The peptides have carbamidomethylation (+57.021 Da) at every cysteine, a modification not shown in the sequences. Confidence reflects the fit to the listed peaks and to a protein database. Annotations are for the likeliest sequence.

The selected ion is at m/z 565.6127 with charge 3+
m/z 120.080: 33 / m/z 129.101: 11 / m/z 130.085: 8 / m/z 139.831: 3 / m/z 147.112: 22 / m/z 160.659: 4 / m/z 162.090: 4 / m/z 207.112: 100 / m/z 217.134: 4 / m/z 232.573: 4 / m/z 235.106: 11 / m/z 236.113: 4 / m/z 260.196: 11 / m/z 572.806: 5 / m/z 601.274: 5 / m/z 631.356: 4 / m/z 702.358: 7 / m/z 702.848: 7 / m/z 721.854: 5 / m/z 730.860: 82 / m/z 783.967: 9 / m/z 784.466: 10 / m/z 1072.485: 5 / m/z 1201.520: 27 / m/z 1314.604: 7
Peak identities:
m/z 147.112: y1 +K
m/z 260.196: y2 +I
m/z 631.356: y5 +LEE
m/z 572.806: y9(2+)
m/z 702.358: y12(2+) +GSD
m/z 730.860: y13(2+) +G
m/z 235.106: b2 +SF
m/z 129.101: y1-H2O
m/z 130.085: y1-NH3
m/z 721.854: y13-H2O(2+)
m/z 207.112: a2
m/z 120.080: imm(F)
Top hit: SFGGSDLERDLEEIK - good
Mods: none | Formula: C72H115N19O28 | Bonds covered: 6 of 14 | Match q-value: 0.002 | Taxon: Caenorhabditis elegans | Measured neutral mass: 1693.816 Da

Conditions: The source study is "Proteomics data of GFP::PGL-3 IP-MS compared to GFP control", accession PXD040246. Origin (species): Caenorhabditis elegans. Cleavage enzyme: trypsin. How were the spectra acquired? On Orbitrap Exploris 480, using HCD.